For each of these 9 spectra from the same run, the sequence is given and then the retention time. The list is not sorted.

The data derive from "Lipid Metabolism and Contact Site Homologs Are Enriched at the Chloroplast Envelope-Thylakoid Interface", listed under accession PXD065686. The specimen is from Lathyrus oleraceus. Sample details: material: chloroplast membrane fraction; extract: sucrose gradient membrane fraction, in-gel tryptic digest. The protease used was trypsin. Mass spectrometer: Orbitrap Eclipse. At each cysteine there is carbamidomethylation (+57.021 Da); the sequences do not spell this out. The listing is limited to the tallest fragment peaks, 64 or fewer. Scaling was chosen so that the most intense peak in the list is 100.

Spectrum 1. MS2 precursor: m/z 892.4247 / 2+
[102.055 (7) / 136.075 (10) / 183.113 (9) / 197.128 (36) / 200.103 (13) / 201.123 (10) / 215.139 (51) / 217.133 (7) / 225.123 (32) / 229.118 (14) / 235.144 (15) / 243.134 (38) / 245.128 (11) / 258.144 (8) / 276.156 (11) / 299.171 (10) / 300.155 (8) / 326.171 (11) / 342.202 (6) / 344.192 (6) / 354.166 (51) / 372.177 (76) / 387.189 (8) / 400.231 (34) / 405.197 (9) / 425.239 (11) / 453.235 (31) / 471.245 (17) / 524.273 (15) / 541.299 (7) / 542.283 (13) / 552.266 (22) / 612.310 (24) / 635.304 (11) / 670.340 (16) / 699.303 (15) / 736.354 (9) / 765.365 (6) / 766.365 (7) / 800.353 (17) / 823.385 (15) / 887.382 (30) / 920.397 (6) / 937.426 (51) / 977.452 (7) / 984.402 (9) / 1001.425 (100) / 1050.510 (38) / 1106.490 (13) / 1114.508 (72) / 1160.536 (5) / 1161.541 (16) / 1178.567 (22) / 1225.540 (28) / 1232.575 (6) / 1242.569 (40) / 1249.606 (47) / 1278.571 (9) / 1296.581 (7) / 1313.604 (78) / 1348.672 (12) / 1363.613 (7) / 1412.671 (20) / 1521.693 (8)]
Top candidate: ELEVAQINSTM[Oxidation]FEEK (prob. 0.99)
Marked peaks: 276.156 is y(2) +EK, 405.197 is y(3) +E, 552.266 is y(4) +F, 699.303 is y(5) +M[Oxidation], 800.353 is y(6) +T, 887.382 is y(7) +S, 1001.425 is y(8) +N, 1114.508 is y(9) +I, 1242.569 is y(10) +Q, 1313.604 is y(11) +A, 1412.671 is y(12) +V, 243.134 is b(2) +EL, 372.177 is b(3) +E, 471.245 is b(4) +V, 542.283 is b(5) +A, 670.340 is b(6) +Q, 1232.575 is b(11), 258.144 is y(2)-H2O, 387.189 is y(3)-H2O, 635.304 is y(5)-CH4SO, 736.354 is y(6)-CH4SO, 823.385 is y(7)-CH4SO, 937.426 is y(8)-CH4SO, 984.402 is y(8)-NH3, 1050.510 is y(9)-CH4SO, 1178.567 is y(10)-CH4SO, 1225.540 is y(10)-NH3, 1249.606 is y(11)-CH4SO, 1296.581 is y(11)-NH3, 1348.672 is y(12)-CH4SO, 225.123 is b(2)-H2O, 354.166 is b(3)-H2O, 453.235 is b(4)-H2O, 524.273 is b(5)-H2O, 102.055 is a(1), 215.139 is a(2), 200.103 is int AQ, 201.123 is int EV-CO, 229.118 is int EV, 299.171 is int VAQ, 300.155 is int EVA, 342.202 is int LEV
Retention time: 67.8 min

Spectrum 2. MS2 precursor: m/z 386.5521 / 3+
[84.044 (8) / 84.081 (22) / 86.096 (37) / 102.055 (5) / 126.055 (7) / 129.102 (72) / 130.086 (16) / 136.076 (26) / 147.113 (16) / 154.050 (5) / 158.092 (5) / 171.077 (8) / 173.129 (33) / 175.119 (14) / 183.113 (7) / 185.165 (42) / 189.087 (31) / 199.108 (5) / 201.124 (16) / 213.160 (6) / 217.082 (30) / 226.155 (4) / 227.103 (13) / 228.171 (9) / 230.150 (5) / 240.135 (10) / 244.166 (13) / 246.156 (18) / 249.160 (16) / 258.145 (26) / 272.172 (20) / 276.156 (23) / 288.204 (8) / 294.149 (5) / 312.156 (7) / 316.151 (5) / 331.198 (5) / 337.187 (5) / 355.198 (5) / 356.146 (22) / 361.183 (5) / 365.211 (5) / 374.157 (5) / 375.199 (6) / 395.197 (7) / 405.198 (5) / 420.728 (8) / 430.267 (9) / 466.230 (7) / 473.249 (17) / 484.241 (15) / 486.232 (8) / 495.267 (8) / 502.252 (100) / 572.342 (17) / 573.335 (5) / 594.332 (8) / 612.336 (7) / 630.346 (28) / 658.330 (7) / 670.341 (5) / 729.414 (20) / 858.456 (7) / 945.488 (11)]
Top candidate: VLSEVKPEEK (prob. 0.99)
Marked peaks: 147.113 is y(1) +K, 276.156 is y(2) +E, 405.198 is y(3) +E, 502.252 is y(4) +P, 630.346 is y(5) +K, 729.414 is y(6) +V, 365.211 is y(6) 2+, 858.456 is y(7) +E, 945.488 is y(8) +S, 473.249 is y(8) 2+, 213.160 is b(2) +VL, 129.102 is y(1)-H2O, 130.086 is y(1)-NH3, 258.145 is y(2)-H2O, 484.241 is y(4)-H2O, 612.336 is y(5)-H2O, 420.728 is y(7)-H2O 2+, 185.165 is a(2), 173.129 is int LS-CO, 183.113 is int LS-H2O, 189.087 is int SE-CO, 199.108 is int PE-CO, 201.124 is int LS, 217.082 is int SE, 226.155 is int KP, 227.103 is int PE, 228.171 is int VK, 316.151 is int SEV, 337.187 is int KPE-H2O, 355.198 is int KPE, 356.146 is int PEE, 84.044 is Imm-E-H2O, 84.081 is Imm-K-NH3, 86.096 is Imm-L/I, 102.055 is Imm-E
Retention time: 16.3 min

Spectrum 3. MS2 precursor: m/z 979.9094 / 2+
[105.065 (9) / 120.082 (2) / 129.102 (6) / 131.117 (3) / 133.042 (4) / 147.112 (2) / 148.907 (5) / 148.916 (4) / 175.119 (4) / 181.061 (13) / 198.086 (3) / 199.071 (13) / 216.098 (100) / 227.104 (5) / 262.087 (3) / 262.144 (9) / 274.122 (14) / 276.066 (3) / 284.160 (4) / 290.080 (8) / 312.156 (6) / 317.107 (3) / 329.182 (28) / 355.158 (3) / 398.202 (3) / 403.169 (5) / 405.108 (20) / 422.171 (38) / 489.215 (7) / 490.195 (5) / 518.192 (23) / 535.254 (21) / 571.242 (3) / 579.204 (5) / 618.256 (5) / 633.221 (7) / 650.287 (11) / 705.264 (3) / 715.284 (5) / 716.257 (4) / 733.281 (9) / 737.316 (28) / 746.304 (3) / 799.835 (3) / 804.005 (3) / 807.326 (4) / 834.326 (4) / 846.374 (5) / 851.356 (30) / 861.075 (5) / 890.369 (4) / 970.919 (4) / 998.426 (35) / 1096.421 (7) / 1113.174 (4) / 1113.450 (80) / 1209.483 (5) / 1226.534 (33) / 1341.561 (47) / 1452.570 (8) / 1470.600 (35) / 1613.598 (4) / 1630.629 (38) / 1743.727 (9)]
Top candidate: SQICEDIDFNSDICDK (prob. 0.99)
Marked peaks: 147.112 is y(1) +K, 262.144 is y(2) +D, 422.171 is y(3) +C, 535.254 is y(4) +I, 650.287 is y(5) +D, 737.316 is y(6) +S, 851.356 is y(7) +N, 998.426 is y(8) +F, 1113.450 is y(9) +D, 1226.534 is y(10) +I, 1341.561 is y(11) +D, 1470.600 is y(12) +E, 1630.629 is y(13) +C, 1743.727 is y(14) +I, 216.098 is b(2) +SQ, 329.182 is b(3) +I, 489.215 is b(4) +C, 618.256 is b(5) +E, 733.281 is b(6) +D, 846.374 is b(7) +I, 129.102 is y(1)-H2O, 834.326 is y(7)-NH3, 1096.421 is y(9)-NH3, 1613.598 is y(13)-NH3, 198.086 is b(2)-H2O, 199.071 is b(2)-NH3, 312.156 is b(3)-NH3, 716.257 is b(6)-NH3, 262.087 is int CE-CO, 274.122 is int IC, 276.066 is int CD, 290.080 is int CE, 317.107 is int NSD, 405.108 is int CED, 518.192 is int ICED, 120.082 is Imm-F, 133.042 is Imm-C(cam)
Retention time: 70.2 min

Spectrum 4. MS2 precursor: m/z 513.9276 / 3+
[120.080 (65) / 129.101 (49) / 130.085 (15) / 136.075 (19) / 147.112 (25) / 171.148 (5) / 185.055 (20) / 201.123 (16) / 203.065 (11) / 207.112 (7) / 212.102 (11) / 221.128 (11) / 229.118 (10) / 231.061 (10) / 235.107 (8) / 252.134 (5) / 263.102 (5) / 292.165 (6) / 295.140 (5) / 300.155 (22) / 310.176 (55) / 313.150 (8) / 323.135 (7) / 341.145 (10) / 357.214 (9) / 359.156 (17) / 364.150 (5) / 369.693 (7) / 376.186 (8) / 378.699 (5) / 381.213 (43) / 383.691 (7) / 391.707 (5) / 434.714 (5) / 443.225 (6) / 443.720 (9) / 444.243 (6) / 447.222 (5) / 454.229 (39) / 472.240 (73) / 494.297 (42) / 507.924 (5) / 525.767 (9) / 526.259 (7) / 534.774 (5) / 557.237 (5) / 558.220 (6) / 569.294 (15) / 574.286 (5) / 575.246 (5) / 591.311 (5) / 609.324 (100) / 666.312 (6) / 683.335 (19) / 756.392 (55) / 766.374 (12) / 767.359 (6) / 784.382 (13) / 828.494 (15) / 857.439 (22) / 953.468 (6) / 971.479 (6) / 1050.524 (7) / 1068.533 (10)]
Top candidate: DDKLPNTFDLAYK (prob. 0.99)
Marked peaks: 147.112 is y(1) +K, 310.176 is y(2) +Y, 381.213 is y(3) +A, 494.297 is y(4) +L, 609.324 is y(5) +D, 756.392 is y(6) +F, 378.699 is y(6) 2+, 857.439 is y(7) +T, 971.479 is y(8) +N, 1068.533 is y(9) +P, 534.774 is y(9) 2+, 591.311 is y(10) 2+ +L, 231.061 is b(2) +DD, 359.156 is b(3) +K, 472.240 is b(4) +L, 569.294 is b(5) +P, 683.335 is b(6) +N, 784.382 is b(7) +T, 129.101 is y(1)-H2O, 130.085 is y(1)-NH3, 292.165 is y(2)-H2O, 369.693 is y(6)-H2O 2+, 953.468 is y(8)-H2O, 1050.524 is y(9)-H2O, 525.767 is y(9)-H2O 2+, 526.259 is y(9)-NH3 2+, 341.145 is b(3)-H2O, 454.229 is b(4)-H2O, 666.312 is b(6)-NH3, 766.374 is b(7)-H2O, 767.359 is b(7)-NH3, 383.691 is b(7)-H2O 2+, 203.065 is a(2), 444.243 is a(4), 507.924 is prec-H2O 3+, 201.123 is int DL-CO, 207.112 is int AY-CO, 212.102 is int PN, 229.118 is int DL, 235.107 is int AY, 263.102 is int FD, 295.140 is int PNT-H2O, 300.155 is int DLA, 313.150 is int PNT, 357.214 is int DKL, 364.150 is int TFD, 376.186 is int FDL, 447.222 is int FDLA, 575.246 is int PNTFD, 120.080 is Imm-F, 136.075 is Imm-Y
Retention time: 70.1 min

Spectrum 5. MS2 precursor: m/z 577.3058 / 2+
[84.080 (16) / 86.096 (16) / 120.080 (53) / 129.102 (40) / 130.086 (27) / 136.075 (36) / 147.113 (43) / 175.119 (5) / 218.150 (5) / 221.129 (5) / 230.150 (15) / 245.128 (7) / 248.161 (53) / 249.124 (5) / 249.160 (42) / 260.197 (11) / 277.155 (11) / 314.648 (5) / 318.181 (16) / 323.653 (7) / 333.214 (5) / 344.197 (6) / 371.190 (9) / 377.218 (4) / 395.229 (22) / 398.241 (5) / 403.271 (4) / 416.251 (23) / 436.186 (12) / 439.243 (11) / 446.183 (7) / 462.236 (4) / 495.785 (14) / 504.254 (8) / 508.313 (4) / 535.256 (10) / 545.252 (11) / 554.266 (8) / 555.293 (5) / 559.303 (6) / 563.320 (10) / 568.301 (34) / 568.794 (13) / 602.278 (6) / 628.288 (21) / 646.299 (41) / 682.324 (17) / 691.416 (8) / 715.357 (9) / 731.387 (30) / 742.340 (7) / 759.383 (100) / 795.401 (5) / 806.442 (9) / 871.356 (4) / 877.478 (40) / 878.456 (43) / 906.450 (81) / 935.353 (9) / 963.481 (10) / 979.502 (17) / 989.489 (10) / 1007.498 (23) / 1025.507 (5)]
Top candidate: RCEVTLFTK (prob. 0.99)
Marked peaks: 147.113 is y(1) +K, 248.161 is y(2) +T, 395.229 is y(3) +F, 508.313 is y(4) +L, 446.183 is b(3) +RCE, 545.252 is b(4) +V, 646.299 is b(5) +T, 323.653 is b(5) 2+, 759.383 is b(6) +L, 906.450 is b(7) +F, 1007.498 is b(8) +T, 504.254 is b(8) 2+, 129.102 is y(1)-H2O, 130.086 is y(1)-NH3, 230.150 is y(2)-H2O, 377.218 is y(3)-H2O, 628.288 is b(5)-H2O, 314.648 is b(5)-H2O 2+, 371.190 is b(6)-H2O 2+, 989.489 is b(8)-H2O, 731.387 is a(6), 878.456 is a(7), 979.502 is a(8), 568.301 is prec-H2O 2+, 568.794 is prec-NH3 2+, 221.129 is int FT-CO, 249.124 is int FT, 84.080 is Imm-K-NH3, 86.096 is Imm-L/I, 120.080 is Imm-F
Probable co-eluting peptide: GREM[Oxidation]NSDEIFVCEK (3+), giving 436.186 is y(3), 535.256 is y(4), 682.324 is y(5), 935.353 is b(8)
Retention time: 34.1 min

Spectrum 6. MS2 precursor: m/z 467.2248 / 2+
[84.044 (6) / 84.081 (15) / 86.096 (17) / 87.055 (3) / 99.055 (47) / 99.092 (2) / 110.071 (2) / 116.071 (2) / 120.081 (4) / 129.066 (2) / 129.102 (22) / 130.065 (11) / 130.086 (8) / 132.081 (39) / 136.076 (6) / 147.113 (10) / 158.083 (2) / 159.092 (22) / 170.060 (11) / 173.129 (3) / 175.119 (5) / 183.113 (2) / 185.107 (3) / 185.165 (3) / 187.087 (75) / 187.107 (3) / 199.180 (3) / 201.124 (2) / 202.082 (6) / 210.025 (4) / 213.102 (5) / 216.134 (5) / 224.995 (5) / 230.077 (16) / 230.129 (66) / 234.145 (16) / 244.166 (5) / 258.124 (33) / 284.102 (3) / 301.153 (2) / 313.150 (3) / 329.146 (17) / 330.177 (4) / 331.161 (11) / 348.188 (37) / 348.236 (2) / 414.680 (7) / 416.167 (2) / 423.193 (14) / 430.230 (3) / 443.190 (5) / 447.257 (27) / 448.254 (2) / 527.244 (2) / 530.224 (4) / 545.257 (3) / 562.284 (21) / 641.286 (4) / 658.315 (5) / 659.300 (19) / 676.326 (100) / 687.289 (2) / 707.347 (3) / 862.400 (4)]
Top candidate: AWNDVNSK (prob. 0.99)
Marked peaks: 147.113 is y(1) +K, 234.145 is y(2) +S, 348.188 is y(3) +N, 447.257 is y(4) +V, 562.284 is y(5) +D, 676.326 is y(6) +N, 862.400 is y(7) +W, 258.124 is b(2) +AW, 129.102 is y(1)-H2O, 130.086 is y(1)-NH3, 216.134 is y(2)-H2O, 330.177 is y(3)-H2O, 331.161 is y(3)-NH3, 430.230 is y(4)-NH3, 545.257 is y(5)-NH3, 658.315 is y(6)-H2O, 659.300 is y(6)-NH3, 423.193 is y(7)-NH3 2+, 230.129 is a(2), 202.082 is int NS, 230.077 is int ND, 301.153 is int VNS, 329.146 is int NDV, 443.190 is int NDVN, 84.081 is Imm-K-NH3, 87.055 is Imm-N, 159.092 is Imm-W
Retention time: 16.5 min

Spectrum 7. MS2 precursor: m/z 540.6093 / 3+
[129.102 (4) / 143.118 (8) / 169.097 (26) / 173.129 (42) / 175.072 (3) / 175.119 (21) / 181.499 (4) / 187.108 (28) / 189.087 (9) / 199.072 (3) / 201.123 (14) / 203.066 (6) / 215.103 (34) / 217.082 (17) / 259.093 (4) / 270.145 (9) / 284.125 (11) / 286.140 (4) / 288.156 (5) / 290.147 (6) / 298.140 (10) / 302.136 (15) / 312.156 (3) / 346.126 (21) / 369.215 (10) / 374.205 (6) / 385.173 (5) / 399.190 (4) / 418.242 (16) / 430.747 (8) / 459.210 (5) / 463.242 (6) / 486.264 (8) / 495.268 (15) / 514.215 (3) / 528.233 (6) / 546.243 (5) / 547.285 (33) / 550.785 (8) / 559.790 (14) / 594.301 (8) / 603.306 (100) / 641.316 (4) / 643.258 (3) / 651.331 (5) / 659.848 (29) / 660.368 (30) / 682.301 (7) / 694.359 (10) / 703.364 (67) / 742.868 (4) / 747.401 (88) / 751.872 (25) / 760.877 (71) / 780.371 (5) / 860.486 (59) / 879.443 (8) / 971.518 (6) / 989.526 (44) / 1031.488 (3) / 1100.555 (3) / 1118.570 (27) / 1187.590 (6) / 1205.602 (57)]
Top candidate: VDSLSEELSIEKDR (prob. 0.99)
Marked peaks: 175.119 is y(1) +R, 290.147 is y(2) +D, 418.242 is y(3) +K, 547.285 is y(4) +E, 660.368 is y(5) +I, 747.401 is y(6) +S, 374.205 is y(6) 2+, 860.486 is y(7) +L, 430.747 is y(7) 2+, 989.526 is y(8) +E, 495.268 is y(8) 2+, 1118.570 is y(9) +E, 559.790 is y(9) 2+, 1205.602 is y(10) +S, 603.306 is y(10) 2+, 659.848 is y(11) 2+ +L, 703.364 is y(12) 2+ +S, 760.877 is y(13) 2+ +D, 215.103 is b(2) +VD, 302.136 is b(3) +S, 971.518 is y(8)-H2O, 486.264 is y(8)-H2O 2+, 1100.555 is y(9)-H2O, 550.785 is y(9)-H2O 2+, 1187.590 is y(10)-H2O, 594.301 is y(10)-H2O 2+, 651.331 is y(11)-NH3 2+, 694.359 is y(12)-H2O 2+, 751.872 is y(13)-H2O 2+, 284.125 is b(3)-H2O, 187.108 is a(2), 173.129 is int SL-CO, 175.072 is int DS-CO, 189.087 is int SE-CO, 199.072 is int SE-H2O, 201.123 is int SL, 203.066 is int DS, 217.082 is int SE, 259.093 is int EE, 270.145 is int SLS-H2O, 288.156 is int SLS, 346.126 is int SEE, 459.210 is int LSEE
Retention time: 55.3 min

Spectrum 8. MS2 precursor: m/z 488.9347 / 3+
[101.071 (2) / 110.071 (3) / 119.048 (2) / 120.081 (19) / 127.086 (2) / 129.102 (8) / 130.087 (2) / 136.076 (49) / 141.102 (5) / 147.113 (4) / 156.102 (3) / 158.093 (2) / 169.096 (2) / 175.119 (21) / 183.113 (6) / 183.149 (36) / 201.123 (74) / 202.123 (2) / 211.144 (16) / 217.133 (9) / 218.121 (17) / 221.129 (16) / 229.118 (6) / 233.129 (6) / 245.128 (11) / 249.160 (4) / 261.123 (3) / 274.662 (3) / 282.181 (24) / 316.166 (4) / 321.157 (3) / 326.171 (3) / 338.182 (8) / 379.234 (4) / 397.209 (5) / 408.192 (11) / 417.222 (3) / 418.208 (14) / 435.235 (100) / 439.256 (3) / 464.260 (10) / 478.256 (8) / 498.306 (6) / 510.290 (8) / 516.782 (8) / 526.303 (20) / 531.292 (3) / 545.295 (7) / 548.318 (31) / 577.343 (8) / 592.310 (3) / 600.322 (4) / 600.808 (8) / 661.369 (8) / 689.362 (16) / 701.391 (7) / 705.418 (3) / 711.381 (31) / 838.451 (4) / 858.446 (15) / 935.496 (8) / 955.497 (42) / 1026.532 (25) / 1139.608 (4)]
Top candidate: DLPIAPFYLPYR (prob. 0.99)
Marked peaks: 175.119 is y(1) +R, 338.182 is y(2) +Y, 435.235 is y(3) +P, 218.121 is y(3) 2+, 548.318 is y(4) +L, 274.662 is y(4) 2+, 711.381 is y(5) +Y, 858.446 is y(6) +F, 955.497 is y(7) +P, 478.256 is y(7) 2+, 1026.532 is y(8) +A, 229.118 is b(2) +DL, 326.171 is b(3) +P, 439.256 is b(4) +I, 510.290 is b(5) +A, 158.093 is y(1)-NH3, 321.157 is y(2)-NH3, 417.222 is y(3)-H2O, 418.208 is y(3)-NH3, 531.292 is y(4)-NH3, 201.123 is a(2), 141.102 is int AP-CO, 169.096 is int AP, 183.149 is int LP-CO, 211.144 is int LP, 217.133 is int PF-CO, 233.129 is int PY-CO, 245.128 is int PF, 261.123 is int PY, 282.181 is int PIA, 316.166 is int APF, 379.234 is int PIAP, 408.192 is int PFY, 526.303 is int PIAPF, 689.362 is int PIAPFY, 120.081 is Imm-F, 136.076 is Imm-Y
Retention time: 105.2 min

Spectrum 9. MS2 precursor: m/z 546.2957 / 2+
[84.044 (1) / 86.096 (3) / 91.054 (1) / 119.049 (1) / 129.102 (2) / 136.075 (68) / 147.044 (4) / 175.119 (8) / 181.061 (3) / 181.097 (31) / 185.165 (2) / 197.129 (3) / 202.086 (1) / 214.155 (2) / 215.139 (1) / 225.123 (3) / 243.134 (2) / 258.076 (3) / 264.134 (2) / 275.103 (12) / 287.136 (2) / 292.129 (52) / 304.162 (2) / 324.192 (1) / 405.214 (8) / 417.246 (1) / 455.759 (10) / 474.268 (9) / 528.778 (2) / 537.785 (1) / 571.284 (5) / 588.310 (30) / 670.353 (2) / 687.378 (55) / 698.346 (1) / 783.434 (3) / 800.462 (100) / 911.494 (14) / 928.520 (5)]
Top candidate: YQIVNGLER (prob. 0.99)
Marked peaks: 175.119 is y(1) +R, 304.162 is y(2) +E, 417.246 is y(3) +L, 474.268 is y(4) +G, 588.310 is y(5) +N, 687.378 is y(6) +V, 800.462 is y(7) +I, 928.520 is y(8) +Q, 292.129 is b(2) +YQ, 405.214 is b(3) +I, 287.136 is y(2)-NH3, 571.284 is y(5)-NH3, 670.353 is y(6)-NH3, 783.434 is y(7)-NH3, 911.494 is y(8)-NH3, 455.759 is y(8)-H2O 2+, 275.103 is b(2)-NH3, 264.134 is a(2), 537.785 is prec-NH3 2+, 215.139 is int LE-CO, 225.123 is int LE-H2O, 243.134 is int LE, 84.044 is Imm-E-H2O, 86.096 is Imm-L/I, 136.075 is Imm-Y
Retention time: 45.9 min